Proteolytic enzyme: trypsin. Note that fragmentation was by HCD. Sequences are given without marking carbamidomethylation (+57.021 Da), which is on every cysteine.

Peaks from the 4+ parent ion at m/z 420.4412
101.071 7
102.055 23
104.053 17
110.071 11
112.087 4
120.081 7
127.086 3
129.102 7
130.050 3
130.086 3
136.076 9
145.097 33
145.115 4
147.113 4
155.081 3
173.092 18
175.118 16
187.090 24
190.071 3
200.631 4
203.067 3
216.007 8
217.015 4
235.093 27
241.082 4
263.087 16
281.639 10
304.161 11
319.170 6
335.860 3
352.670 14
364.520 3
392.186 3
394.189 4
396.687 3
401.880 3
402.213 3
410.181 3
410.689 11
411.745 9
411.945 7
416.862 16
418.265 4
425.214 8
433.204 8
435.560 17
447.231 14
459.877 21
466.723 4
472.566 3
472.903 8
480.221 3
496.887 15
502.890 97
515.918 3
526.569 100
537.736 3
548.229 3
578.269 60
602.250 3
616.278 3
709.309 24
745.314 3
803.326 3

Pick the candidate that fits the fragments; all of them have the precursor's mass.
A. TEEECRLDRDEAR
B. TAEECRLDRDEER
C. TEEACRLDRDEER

Result: B, TAEECRLDRDEER. The counts of b and y ions that match are 2 for A, 12 for B and 9 for C.

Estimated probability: 99%
Fragment ions: 175.118 y_1; 304.161 y_2; 433.204 y_3; 548.229 y_4; 352.670 y_5²⁺; 410.181 y_6²⁺; 466.723 y_7²⁺; 416.862 y_9³⁺; 459.877 y_10³⁺; 502.890 y_11³⁺; 526.569 y_12³⁺; 173.092 b_2; 616.278 y_9-NH3²⁺; 745.314 y_11-NH3²⁺; 155.081 b_2-H2O; 145.097 a_2; 102.055 Imm-E; 112.087 Imm-R-NH3